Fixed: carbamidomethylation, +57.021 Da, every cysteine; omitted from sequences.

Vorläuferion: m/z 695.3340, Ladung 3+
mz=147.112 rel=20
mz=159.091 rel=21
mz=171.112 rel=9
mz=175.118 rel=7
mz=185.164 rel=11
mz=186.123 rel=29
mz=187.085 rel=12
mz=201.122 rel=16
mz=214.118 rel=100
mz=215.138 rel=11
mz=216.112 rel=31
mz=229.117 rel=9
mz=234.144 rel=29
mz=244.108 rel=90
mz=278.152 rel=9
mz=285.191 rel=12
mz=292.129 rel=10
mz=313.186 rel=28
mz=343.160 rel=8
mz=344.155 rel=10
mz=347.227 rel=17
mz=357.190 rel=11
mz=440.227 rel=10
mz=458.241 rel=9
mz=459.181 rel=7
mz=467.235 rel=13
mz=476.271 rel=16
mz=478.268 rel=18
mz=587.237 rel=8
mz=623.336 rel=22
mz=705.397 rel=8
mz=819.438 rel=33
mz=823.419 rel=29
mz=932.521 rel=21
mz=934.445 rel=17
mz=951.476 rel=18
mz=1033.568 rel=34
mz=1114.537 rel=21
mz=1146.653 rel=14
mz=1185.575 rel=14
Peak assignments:
ion	m/z
b2	214.118
a2	186.123
y7	823.419
y2	234.144
b3	313.186
y5	623.336
y9	1114.537
y1	147.112
y8	951.476
y8-NH3	934.445
y3	347.227
y4	476.271
internal IS	201.122
y10	1185.575
y8-H2O²⁺	467.235
a3	285.191
internal YQ	292.129
internal QSQ	344.155
internal VDQ	343.160
internal DQSQ	459.181
Top candidate: (carb)-GIVDQSQQAYQEAFEISK
Assignment confidence: 0.99
Modifications: carbamylation on the N-terminus | Molecular formula: C90H138N24O33 | Theoretical neutral mass: 2082.9858 Da | Backbone bonds with an ion: 11 of 17 | Protein: 14-3-3 protein zeta/delta (YWHAZ, P63104) | Taxon: Homo sapiens | Observed mass: 2082.980 Da | Residues whose order the peaks leave open: G1-I2, D4-Q8, E12-A13
Looks chimeric with: GWLTINNISLMK/2 at m/z 695.38, with b2 244.108, y2 278.152, b3 357.190, b4 458.241, y4 478.268, y6 705.397, y7 819.438, y8 932.521, y9 1033.568, y10 1146.653

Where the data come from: The material is from Homo sapiens. Sample details: material: glioblastoma cell line cells. Precursor fragmentation: HCD.